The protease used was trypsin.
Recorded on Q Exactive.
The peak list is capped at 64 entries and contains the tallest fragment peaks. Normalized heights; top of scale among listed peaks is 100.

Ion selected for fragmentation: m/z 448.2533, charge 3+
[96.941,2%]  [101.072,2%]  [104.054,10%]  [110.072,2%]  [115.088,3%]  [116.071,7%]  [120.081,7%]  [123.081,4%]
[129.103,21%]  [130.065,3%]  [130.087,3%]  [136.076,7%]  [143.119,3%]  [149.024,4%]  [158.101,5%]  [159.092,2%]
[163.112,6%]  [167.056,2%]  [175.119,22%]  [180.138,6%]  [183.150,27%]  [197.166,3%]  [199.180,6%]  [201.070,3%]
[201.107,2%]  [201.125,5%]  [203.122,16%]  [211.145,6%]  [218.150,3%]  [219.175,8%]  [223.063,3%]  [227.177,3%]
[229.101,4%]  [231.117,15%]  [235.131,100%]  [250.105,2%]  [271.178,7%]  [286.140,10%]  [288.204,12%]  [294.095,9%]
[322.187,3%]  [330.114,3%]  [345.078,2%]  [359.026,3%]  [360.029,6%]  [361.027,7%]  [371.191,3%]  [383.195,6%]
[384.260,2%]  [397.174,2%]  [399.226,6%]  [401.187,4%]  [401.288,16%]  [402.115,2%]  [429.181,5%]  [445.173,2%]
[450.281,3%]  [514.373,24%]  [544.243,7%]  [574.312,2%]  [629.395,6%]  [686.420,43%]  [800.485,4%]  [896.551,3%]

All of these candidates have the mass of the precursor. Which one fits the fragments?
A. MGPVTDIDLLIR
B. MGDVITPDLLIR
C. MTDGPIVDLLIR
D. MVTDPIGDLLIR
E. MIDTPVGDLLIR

Best fit: D

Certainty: 0.99
Fragment assignments: 175.119: y1 +R, 288.204: y2 +I, 401.288: y3 +L, 514.373: y4 +L, 629.395: y5 +D, 686.420: y6 +G, 896.551: y8 +PI, 231.117: b2 +MV, 544.243: b5 +TDP, 271.178: y2-NH3, 384.260: y3-NH3, 429.181: b4-H2O, 203.122: a2, 286.140: internal-IGD, 383.195: internal-DPIG, 399.226: internal-IGDL, 104.054: imm M